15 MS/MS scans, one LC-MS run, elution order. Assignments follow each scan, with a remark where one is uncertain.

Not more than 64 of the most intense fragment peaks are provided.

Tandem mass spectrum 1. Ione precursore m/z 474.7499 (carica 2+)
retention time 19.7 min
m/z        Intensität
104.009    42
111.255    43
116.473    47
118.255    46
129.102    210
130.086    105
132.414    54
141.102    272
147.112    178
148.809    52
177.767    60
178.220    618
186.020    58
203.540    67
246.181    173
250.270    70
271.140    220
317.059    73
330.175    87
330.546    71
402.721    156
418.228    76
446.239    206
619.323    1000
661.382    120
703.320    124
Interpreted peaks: 619.323: y6+, 129.102: y1-H2O+, 147.112: y1+, 246.181: y2+, 703.320: b6+, 130.086: y1-NH3+, 330.175: b2+
Call: SK(gg)GC(cam)GVVK
Certainty: probable, 90%

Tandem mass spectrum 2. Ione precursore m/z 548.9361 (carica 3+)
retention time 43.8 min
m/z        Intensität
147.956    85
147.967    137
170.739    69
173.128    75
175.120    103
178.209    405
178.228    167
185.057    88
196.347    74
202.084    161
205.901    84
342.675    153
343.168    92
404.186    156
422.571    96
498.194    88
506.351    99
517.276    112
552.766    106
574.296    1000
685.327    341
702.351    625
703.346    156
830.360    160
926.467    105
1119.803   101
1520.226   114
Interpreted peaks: 574.296: y5+, 702.351: y6+, 685.327: y6-NH3+, 202.084: b2+, 830.360: b6+, 404.186: y3+, 342.675: y6-H2O++, 517.276: y4+, 926.467: y8-NH3+, 175.120: y1+, 343.168: y6-NH3++, 185.057: b2-NH3+
Call: SNEK(gg)EQLQGLNDR
Certainty: confident, 99%

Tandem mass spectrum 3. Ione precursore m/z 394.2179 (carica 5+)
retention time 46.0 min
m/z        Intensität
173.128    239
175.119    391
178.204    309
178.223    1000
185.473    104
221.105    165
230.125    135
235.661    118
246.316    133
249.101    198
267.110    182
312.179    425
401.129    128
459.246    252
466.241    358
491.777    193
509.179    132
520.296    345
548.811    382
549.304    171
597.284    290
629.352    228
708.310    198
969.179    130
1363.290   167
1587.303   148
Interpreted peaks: 312.179: y2+, 175.119: y1+, 459.246: y3+, 629.352: y5+, 230.125: y3++
Call: LEHSLYKPQK(gg)GLFHR
Certainty: likely, 75%
Alternatives: LEHSLYK(gg)PQKGLFHR [unlikely, 15%]
Localization is not certain.

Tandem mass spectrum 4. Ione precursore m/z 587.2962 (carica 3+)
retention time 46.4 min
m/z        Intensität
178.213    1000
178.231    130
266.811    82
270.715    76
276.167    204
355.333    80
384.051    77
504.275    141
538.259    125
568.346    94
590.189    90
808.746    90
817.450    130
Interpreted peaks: 276.167: y2+, 504.275: y4+, 817.450: y6+, 538.259: b5+
Call: HESLAQYNAK(gg)LDTR
Certainty: probable, 90%

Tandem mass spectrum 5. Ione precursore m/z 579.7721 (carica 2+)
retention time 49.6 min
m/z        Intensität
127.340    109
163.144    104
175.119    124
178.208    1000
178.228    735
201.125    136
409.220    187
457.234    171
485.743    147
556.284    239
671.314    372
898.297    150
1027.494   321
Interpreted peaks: 671.314: y5+, 1027.494: y8+, 556.284: y4+, 409.220: y3+, 457.234: y6++, 485.743: y7++, 175.119: y1+
Call: MGGK(gg)DFSFR
Certainty: confident, 99%

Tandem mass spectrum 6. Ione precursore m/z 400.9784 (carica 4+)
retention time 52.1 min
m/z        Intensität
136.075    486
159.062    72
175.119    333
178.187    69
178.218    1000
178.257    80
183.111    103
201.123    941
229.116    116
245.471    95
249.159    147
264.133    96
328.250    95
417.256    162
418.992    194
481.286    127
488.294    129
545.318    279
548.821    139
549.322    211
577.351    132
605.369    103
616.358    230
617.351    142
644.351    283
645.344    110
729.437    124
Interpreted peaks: 201.123: a2+, 136.075: imm(Y), 175.119: y1+, 644.351: b5-NH3+, 545.318: y3+, 616.358: y4+, 417.256: y2+, 548.821: y8++, 481.286: IRPN internal, 729.437: y5+, 229.116: b2+, 605.369: y9++
Call: DLYIRPNIAQK(gg)R
Certainty: confident, 99%

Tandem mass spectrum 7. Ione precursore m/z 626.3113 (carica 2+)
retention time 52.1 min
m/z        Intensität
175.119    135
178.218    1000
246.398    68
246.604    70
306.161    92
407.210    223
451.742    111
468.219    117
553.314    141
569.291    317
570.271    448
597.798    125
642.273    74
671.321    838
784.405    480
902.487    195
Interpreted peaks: 671.321: y5+, 784.405: y6+, 570.271: y4+, 407.210: y3+, 175.119: y1+, 468.219: b3+, 306.161: y2+
Call: (pyro)-QNK(gg)LTYTMR
Certainty: confident, 99%

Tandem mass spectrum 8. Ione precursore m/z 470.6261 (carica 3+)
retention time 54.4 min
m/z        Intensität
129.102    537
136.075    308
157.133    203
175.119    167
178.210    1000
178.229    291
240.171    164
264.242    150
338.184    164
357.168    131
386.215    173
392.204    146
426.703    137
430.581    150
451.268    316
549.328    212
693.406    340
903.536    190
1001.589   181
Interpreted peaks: 693.406: y4+, 451.268: y3+, 136.075: imm(Y), 549.328: y8++, 157.133: a2+, 903.536: y6+, 175.119: y1+, 338.184: y2+
Call: ALKPPPIK(gg)LYR
Certainty: confident, 99%

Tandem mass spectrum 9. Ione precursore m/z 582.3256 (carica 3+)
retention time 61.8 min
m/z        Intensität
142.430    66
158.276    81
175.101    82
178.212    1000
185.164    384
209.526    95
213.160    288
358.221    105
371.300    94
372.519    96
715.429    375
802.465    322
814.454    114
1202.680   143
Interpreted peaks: 185.164: a2+, 715.429: y7+, 802.465: y8+, 213.160: b2+, 1202.680: y11+, 358.221: y7++
Call: VLAQMSK(gg)ASPSSLLAK
Certainty: probable, 90%

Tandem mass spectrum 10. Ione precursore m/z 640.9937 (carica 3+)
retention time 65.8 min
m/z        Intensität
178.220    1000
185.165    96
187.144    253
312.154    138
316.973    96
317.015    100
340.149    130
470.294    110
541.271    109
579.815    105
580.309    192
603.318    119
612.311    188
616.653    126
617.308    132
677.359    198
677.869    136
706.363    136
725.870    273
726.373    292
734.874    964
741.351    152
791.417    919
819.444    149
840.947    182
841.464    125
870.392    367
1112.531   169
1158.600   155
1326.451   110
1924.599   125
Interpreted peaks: 734.874: y11++, 791.417: y12++, 870.392: y7+, 726.373: y11-H2O++ isotope, 725.870: y11-H2O++, 677.359: y10++, 612.311: y5+, 840.947: y13++, 1112.531: y8+, 741.351: y6+, 312.154: a3+, 340.149: b3+, 470.294: IDKL internal, 541.271: y4+
Call: (pyro)-QEVIDKLK(gg)EEAEQHK
Certainty: probable, 90%
Alternatives: (pyro)-QEVIDK(gg)LKEEAEQHK [unlikely, 5%]
Localization is not certain.

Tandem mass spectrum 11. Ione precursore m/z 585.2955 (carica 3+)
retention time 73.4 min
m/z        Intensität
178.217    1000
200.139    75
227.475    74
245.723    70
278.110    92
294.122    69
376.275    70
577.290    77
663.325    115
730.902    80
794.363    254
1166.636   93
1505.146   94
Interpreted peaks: 794.363: y5+, 663.325: y4+, 278.110: b2+
Call: YNILGTNAIMDK(gg)MR
Certainty: possible, 60%

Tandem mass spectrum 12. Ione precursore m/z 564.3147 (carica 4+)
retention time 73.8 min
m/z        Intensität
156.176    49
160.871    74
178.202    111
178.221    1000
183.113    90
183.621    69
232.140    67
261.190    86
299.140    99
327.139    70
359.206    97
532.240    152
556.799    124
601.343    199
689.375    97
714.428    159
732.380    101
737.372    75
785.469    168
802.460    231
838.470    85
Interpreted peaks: 601.343: y4+, 785.469: y6+, 714.428: y5+, 556.799: b10-H2O++, 359.206: y3+
Call: QVYYHVLGLGEPLALK(gg)SPR
Certainty: possible, 60%

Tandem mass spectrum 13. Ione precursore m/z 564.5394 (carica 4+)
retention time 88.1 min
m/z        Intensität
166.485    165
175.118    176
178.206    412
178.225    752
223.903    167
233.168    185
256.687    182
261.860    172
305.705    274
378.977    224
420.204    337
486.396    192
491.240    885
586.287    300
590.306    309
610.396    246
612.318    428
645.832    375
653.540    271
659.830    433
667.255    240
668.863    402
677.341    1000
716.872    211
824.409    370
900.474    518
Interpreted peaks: 677.341: y6+, 491.240: y4+, 659.830: b10++, 824.409: y7+, 420.204: y3+, 590.306: y5+, 586.287: b9++, 175.118: y1+
Call: KC(cam)VDTYKYLFIFSVANMR
Certainty: probable, 90%

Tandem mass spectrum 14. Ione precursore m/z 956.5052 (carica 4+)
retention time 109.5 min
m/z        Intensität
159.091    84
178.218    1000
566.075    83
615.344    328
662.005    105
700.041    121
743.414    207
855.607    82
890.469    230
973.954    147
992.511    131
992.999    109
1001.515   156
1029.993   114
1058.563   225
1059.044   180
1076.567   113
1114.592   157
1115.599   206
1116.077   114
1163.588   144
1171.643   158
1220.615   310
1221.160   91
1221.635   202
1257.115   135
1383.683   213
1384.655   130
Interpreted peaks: 615.344: y5+, 1220.615: y10+, 890.469: y7+, 1058.563: y8-H2O+, 1383.683: y11+, 743.414: y6+, 1114.592: b21++, 1001.515: b19++, 1163.588: y9+, 1257.115: y21-NH3++, 992.511: b19-H2O++, 1076.567: y8+, 992.999: b19-NH3++, 159.091: imm(W)
Call: STPKPIPILAAGFC(cam)SDKMSLLLVYGSWFQPTIER
Certainty: probable, 90%

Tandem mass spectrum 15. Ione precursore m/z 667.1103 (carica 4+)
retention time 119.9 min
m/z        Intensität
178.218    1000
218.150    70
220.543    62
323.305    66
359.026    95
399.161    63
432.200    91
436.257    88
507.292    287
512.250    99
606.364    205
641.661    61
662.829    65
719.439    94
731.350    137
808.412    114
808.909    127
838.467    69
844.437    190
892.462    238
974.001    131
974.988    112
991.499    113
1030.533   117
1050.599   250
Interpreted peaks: 507.292: y5+, 1050.599: y10+, 892.462: b16++, 606.364: y6+, 844.437: b7+, 731.350: b6+, 974.001: b17++, 808.909: b14++ isotope, 1030.533: b18++, 808.412: b14++, 991.499: b8+, 719.439: y7+, 432.200: b3+, 436.257: y4+, 218.150: y2+, 399.161: SSSH internal
Call: FFHLADLFLSSSHLPAYLVAAFAK
Certainty: probable, 90%

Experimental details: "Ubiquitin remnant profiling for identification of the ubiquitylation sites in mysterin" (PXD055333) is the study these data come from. The sample is from Homo sapiens. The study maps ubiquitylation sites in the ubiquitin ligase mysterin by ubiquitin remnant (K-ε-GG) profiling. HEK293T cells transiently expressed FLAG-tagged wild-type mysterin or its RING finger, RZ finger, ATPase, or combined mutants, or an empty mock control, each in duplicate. Sample details: strain: HEK293T; material: cells; genotype: mysterin RING finger and RZ finger mutant (H4014N/H4509A) overexpression; extract: K-ε-GG ubiquitin remnant peptide enrichment. Protein cleavage by trypsin. Tandem mass spectra were obtained on Orbitrap Fusion Lumos by means of HCD fragmentation.